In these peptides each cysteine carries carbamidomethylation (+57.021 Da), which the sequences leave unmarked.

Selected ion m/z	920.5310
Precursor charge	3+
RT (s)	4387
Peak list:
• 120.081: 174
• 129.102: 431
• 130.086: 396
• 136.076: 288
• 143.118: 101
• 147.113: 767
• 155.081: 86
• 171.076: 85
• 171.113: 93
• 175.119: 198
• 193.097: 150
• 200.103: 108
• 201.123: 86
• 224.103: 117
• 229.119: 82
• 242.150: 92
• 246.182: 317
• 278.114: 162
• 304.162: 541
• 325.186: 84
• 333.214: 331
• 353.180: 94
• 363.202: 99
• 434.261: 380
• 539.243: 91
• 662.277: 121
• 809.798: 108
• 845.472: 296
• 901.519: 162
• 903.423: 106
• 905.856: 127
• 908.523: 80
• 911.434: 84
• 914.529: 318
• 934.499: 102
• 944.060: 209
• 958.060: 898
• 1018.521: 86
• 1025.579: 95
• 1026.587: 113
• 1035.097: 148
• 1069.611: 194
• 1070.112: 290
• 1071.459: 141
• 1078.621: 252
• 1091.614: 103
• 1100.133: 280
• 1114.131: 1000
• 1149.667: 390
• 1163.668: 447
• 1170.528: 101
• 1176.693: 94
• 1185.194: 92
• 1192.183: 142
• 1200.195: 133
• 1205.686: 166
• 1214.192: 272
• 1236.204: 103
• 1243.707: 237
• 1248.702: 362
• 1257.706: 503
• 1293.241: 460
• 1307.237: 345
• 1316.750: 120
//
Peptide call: GYGITLGNSLRRILLSSLPGSAVTSVK (90%)
Molecular formula: C122H211N35O37 | Theoretical neutral mass: 2758.5705 Da | Error: +0.2 ppm | Share of listed intensity explained: 65% | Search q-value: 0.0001 | Protein match: DNA-directed RNA polymerase subunit alpha (rpoA, A0A857DEH5) | Residues: 31-57 | Organism: Dehalobacter restrictus | Order taken from the database: G1-G3, T5-S17, P19-G20
Peak annotations: y1 = 147.113, y2 = 246.182, y3 = 333.214, y4 = 434.261, y9 = 845.472, y23²⁺ = 1185.194, b3 = 278.114, b17²⁺ = 901.519, b18²⁺ = 958.060, b20²⁺ = 1035.097, b21²⁺ = 1078.621, b22²⁺ = 1114.131, b23²⁺ = 1163.668, b24²⁺ = 1214.192, b25²⁺ = 1257.706, b26²⁺ = 1307.237, y1-H2O = 129.102, y1-NH3 = 130.086, y23-NH3²⁺ = 1176.693, b20-NH3²⁺ = 1026.587, b21-H2O²⁺ = 1069.611, b24-NH3²⁺ = 1205.686, b25-H2O²⁺ = 1248.702, a2 = 193.097, parent-H2O³⁺ = 914.529, int. GI-CO = 143.118, int. PG = 155.081, int. GI = 171.113, int. SL = 201.123, imm Y = 136.076, b21-H2O²⁺ 13C = 1070.112

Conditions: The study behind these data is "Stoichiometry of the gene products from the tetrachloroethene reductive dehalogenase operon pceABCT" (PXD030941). The biological source of the sample is Dehalobacter restrictus. Peptides were produced with trypsin as the protease. Setup: Orbitrap Exploris 480, HCD.